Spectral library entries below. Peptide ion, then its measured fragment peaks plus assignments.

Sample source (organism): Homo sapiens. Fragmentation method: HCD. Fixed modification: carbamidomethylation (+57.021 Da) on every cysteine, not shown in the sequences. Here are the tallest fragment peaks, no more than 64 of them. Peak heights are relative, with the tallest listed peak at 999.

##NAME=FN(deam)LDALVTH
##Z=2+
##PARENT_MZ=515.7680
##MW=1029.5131
Mass | I | assignment
101.072 | 35 | 
102.056 | 41 | 
103.055 | 28 | 
104.054 | 22 | 
110.072 | 256 | imm H
120.081 | 999 | imm F
122.082 | 31 | 
128.279 | 21 | 
129.103 | 278 | 
130.065 | 41 | 
130.087 | 200 | 
136.076 | 114 | 
147.113 | 248 | 
156.077 | 280 | y1
157.134 | 114 | internal AL-CO
158.073 | 22 | 
159.079 | 40 | 
171.077 | 37 | 
173.129 | 40 | internal VT-CO
183.113 | 36 | internal VT-H2O
183.150 | 43 | 
185.129 | 42 | internal AL
187.072 | 31 | internal DA
187.109 | 29 | 
187.145 | 216 | 
189.087 | 24 | 
193.273 | 24 | 
197.129 | 30 | 
199.181 | 45 | 
200.139 | 27 | 
201.123 | 206 | internal VT
204.135 | 43 | 
215.140 | 92 | 
226.119 | 22 | 
230.115 | 24 | 
235.109 | 23 | a2
239.114 | 82 | y2-H2O
257.125 | 239 | y2
260.198 | 36 | 
263.103 | 122 | b2
300.156 | 76 | internal LDA
309.970 | 40 | 
327.980 | 36 | 
348.195 | 39 | a3
356.194 | 46 | y3
373.983 | 24 | 
399.227 | 30 | internal DALV
427.191 | 23 | 
433.240 | 29 | 
469.278 | 26 | y4
471.291 | 28 | 
472.666 | 22 | 
511.789 | 31 | 
528.266 | 37 | 
540.315 | 91 | y5
559.233 | 27 | 
618.347 | 32 | 
644.395 | 23 | 
655.342 | 131 | y6
704.393 | 27 | 
716.428 | 34 | 
743.734 | 24 | 
768.432 | 25 | y7
883.451 | 31 | y8
Conf.: confident, 99%

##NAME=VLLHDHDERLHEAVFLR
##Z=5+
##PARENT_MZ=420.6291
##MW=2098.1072
Mass | I | assignment
120.080 | 550 | imm F
129.102 | 207 | 
130.086 | 96 | 
136.076 | 168 | 
147.113 | 142 | 
158.092 | 138 | y1-NH3
166.061 | 122 | 
175.119 | 817 | y1
185.165 | 455 | a2
197.128 | 149 | 
199.180 | 230 | 
213.159 | 173 | b2
223.155 | 133 | internal LH-CO
233.164 | 135 | 
251.150 | 292 | internal LH
253.092 | 437 | internal HD
254.652 | 186 | 
268.650 | 122 | 
270.156 | 101 | 
271.176 | 225 | y2-NH3
288.202 | 483 | y2
301.130 | 99 | 
333.170 | 186 | 
366.177 | 135 | internal LHD
381.215 | 110 | 
390.509 | 95 | 
402.246 | 192 | 
409.218 | 219 | 
414.188 | 95 | 
418.244 | 99 | y3-NH3
423.908 | 112 | y10³⁺
435.270 | 999 | y3
452.214 | 108 | 
505.178 | 169 | internal HDHD
506.738 | 143 | 
507.941 | 105 | y12³⁺
516.287 | 140 | 
520.735 | 159 | 
522.308 | 103 | 
534.338 | 475 | y4
536.292 | 166 | internal ERLH
563.280 | 189 | 
577.278 | 189 | 
585.256 | 128 | 
591.970 | 183 | y14³⁺
592.296 | 262 | 
605.375 | 287 | y5
606.388 | 136 | 
618.270 | 97 | 
625.343 | 142 | 
630.333 | 93 | 
633.817 | 126 | 
635.356 | 285 | y10²⁺
641.800 | 150 | 
692.360 | 190 | 
692.879 | 109 | y11²⁺
698.353 | 98 | 
725.391 | 127 | 
726.403 | 216 | 
734.432 | 105 | 
748.388 | 103 | 
761.399 | 257 | y12²⁺
761.915 | 180 | 
818.927 | 228 | 
Conf.: confident, 99%

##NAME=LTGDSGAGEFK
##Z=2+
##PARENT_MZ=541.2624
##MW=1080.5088
Mass | I | assignment
125.107 | 13 | 
142.123 | 88 | 
147.113 | 23 | y1
152.107 | 31 | 
169.134 | 18 | 
175.528 | 10 | 
187.144 | 366 | a2
197.129 | 22 | b2-H2O
215.139 | 365 | b2
254.151 | 27 | b3-H2O
255.019 | 15 | 
262.809 | 10 | 
273.030 | 23 | 
274.014 | 18 | 
274.103 | 16 | internal TGD
284.010 | 83 | 
294.182 | 54 | y2
301.066 | 12 | 
306.102 | 14 | 
315.041 | 72 | 
370.689 | 63 | 
387.186 | 24 | b4
425.194 | 15 | y9-H2O²⁺
453.979 | 17 | 
454.983 | 18 | 
467.707 | 14 | 
475.715 | 24 | y10-H2O²⁺
480.244 | 27 | y4
484.721 | 115 | y10²⁺
492.779 | 112 | 
496.998 | 24 | 
532.256 | 171 | prec-H2O²⁺
608.303 | 122 | y6
695.339 | 136 | y7
740.358 | 26 | 
770.332 | 16 | b9-H2O
810.366 | 86 | y8
825.451 | 17 | 
867.385 | 999 | y9
968.431 | 375 | y10
978.416 | 61 | 
Conf.: confident, 99%